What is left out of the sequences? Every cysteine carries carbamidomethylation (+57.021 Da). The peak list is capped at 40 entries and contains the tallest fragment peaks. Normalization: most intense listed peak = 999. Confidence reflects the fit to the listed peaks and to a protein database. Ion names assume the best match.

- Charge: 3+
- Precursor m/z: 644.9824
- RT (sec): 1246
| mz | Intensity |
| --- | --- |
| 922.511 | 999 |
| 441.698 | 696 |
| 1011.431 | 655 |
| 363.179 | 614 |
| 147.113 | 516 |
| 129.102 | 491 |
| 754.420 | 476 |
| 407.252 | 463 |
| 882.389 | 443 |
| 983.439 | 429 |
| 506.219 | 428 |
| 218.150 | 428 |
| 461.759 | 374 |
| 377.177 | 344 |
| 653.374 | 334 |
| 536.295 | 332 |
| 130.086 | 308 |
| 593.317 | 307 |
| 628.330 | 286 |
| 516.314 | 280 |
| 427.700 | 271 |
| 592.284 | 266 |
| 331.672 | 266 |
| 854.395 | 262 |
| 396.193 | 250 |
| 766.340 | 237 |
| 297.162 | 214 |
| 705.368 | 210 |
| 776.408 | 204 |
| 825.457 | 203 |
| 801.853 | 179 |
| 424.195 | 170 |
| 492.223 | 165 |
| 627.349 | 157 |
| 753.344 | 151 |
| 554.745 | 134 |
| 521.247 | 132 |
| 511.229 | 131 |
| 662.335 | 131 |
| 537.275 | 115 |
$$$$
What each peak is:
147.11: y1
218.15: y2
516.31: y5
653.37: y6
754.42: y7
825.46: y8
922.51: y9
461.76: y9 2+
407.25: b3
536.30: b4
593.32: b5
297.16: b5 2+
753.34: b6
377.18: b6 2+
882.39: b7
441.70: b7 2+
1011.43: b8
506.22: b8 2+
554.75: b9 2+
766.34: b13 2+
801.85: b14 2+
129.10: y1-H2O
130.09: y1-NH3
854.40: a7
983.44: a8
424.20: int. ATHN
521.25: int. PATHN
592.28: int. PATHNA
Possible sequences:
- RIHEGCEEPATHNALAK (prob. 0.99)
Mods: only the fixed ones; Elemental formula: C80H129N27O27S; Theoretical neutral mass: 1931.9272 Da; Bonds covered: 14 of 16; Protein match: Clathrin heavy chain 1 (CLTC, Q00610); Location: 865-881; Neutral mass: 1931.925 Da

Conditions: The sample originates from Homo sapiens. Sample conditions: clinical group: histologically normal; time: fetal; material: liver; extract: basic reversed-phase peptide fractionation; method: basic reversed-phase fractionation, LTQ Orbitrap Elite; fraction: 07. Ions fragmented via HCD.